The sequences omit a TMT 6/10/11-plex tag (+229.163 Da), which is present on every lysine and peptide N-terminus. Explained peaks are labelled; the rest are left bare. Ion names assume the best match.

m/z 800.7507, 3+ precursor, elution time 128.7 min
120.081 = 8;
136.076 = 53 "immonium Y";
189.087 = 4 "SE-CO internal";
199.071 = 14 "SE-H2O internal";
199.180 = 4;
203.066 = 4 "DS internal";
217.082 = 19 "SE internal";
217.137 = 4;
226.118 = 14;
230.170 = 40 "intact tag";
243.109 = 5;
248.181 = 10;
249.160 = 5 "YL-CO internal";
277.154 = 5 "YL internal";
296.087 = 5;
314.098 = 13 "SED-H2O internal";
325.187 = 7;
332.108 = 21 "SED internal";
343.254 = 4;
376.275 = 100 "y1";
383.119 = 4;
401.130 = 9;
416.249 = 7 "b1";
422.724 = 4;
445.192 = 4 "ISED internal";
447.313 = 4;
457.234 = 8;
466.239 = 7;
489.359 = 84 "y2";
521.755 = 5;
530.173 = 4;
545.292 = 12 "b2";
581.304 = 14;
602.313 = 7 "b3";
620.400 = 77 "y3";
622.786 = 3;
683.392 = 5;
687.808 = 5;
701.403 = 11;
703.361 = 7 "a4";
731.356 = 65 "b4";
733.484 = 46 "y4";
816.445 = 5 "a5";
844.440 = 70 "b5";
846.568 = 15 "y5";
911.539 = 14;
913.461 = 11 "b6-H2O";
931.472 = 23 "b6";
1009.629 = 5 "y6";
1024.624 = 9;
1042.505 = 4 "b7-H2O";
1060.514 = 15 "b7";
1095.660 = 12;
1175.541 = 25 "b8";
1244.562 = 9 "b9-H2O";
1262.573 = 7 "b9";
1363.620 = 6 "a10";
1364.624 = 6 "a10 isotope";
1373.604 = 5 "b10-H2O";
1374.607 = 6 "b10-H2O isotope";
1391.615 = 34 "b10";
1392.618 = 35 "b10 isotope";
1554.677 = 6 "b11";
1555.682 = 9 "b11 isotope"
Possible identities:
- WEGEISEDSEYLLMIK, 0.99
Mods: only the fixed ones | Molecular formula: C103[13C]8H172N20[15N]2O34S | Matched intensity: 83% | Backbone bonds with an ion: 15 of 15 | Precursor neutral mass: 2399.230 Da

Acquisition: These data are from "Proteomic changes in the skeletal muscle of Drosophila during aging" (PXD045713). Species of origin: Drosophila melanogaster. Sample details: run type: fraction series; strain: w1118; material: thorax (skeletal muscle), male; mixed conditions: age 1 week and 8 weeks; fraction: 13. Enzyme: trypsin. Instrument used: Orbitrap Fusion. Fragmentation used: HCD.